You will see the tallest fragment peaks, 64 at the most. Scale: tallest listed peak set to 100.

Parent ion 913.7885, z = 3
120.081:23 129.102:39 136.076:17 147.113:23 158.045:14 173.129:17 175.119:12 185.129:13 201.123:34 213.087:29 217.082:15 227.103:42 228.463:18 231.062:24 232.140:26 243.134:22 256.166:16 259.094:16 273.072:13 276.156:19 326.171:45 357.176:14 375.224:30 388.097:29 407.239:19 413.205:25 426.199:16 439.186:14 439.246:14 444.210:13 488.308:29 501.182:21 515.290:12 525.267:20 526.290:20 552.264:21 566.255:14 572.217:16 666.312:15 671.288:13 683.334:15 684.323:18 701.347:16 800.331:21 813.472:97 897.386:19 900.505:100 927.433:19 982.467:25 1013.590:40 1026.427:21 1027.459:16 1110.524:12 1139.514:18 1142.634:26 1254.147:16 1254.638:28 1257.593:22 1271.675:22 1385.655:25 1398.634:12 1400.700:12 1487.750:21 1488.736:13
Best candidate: LENSVSAPEPDISEEELSPEVIVEK 99%
Mods: none
Chemical formula: C118H191N27O47
Calculated mass: 2738.3386 Da
Mass error: +1.9 ppm
From protein: Zinc finger protein 184 (ZNF184, Q99676)
Residues: 105-129
Neutral mass: 2738.344 Da
Peaks accounted for: 129.102 = y_1-H2O, 147.113 = y_1, 173.129 = IS-CO internal, 201.123 = IS internal, 213.087 = PD internal, 217.082 = SE internal, 227.103 = PE internal, 243.134 = b_2, 259.094 = EE internal, 276.156 = y_2, 326.171 = PDI internal, 357.176 = b_3, 375.224 = y_3, 407.239 = y_7(2+), 413.205 = PDIS internal, 426.199 = b_4-H2O, 439.186 = PEPD internal, 444.210 = b_4, 488.308 = y_4, 525.267 = b_5-H2O, 552.264 = PEPDI internal, 671.288 = PDISEE internal, 683.334 = b_7-H2O, 684.323 = b_7-NH3, 701.347 = b_7, 813.472 = y_7, 900.505 = y_8, 927.433 = b_9, 1013.590 = y_9, 1139.514 = b_11, 1142.634 = y_10, 1254.638 = y_11-NH3, 1271.675 = y_11, 1400.700 = y_12, 1487.750 = y_13

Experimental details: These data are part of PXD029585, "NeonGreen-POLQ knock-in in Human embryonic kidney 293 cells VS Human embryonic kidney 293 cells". The origin of the sample is Homo sapiens. Recorded for this sample: strain: HEK-293T; material: nuclear extract; extract: mNeonGreen-Trap immunoprecipitation. Protease: trypsin. Instrument: Orbitrap Exploris 480; fragmentation: HCD.